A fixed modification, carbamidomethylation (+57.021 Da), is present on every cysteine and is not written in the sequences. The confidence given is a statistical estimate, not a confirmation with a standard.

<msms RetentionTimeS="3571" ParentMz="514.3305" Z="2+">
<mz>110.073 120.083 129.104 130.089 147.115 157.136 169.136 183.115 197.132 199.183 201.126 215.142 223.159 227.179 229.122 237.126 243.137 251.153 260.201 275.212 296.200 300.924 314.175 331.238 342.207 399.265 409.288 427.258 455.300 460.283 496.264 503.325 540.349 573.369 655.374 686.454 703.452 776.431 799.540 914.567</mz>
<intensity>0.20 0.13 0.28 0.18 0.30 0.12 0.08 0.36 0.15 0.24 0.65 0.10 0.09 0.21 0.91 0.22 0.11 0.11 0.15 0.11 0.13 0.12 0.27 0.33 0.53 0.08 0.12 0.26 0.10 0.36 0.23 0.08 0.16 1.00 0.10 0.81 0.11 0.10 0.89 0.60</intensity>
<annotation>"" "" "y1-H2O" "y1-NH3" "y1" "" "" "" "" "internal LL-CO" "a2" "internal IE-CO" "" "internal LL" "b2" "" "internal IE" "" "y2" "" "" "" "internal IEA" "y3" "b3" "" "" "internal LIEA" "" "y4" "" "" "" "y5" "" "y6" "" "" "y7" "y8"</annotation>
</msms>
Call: LDLLIEALK (99%)
Precursor error: +13.6 ppm | Explained intensity: 74% | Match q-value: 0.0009 | Species: Carnobacterium divergens

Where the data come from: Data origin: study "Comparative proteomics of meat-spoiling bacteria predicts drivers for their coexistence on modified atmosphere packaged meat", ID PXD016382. Experimental condition: material: bacterial cells; medium: meat simulation medium; time: exponential growth phase. Peptides were produced with trypsin as the protease. The peptide ions were fragmented by HCD; the mass spectrometer was Q Exactive HF-X.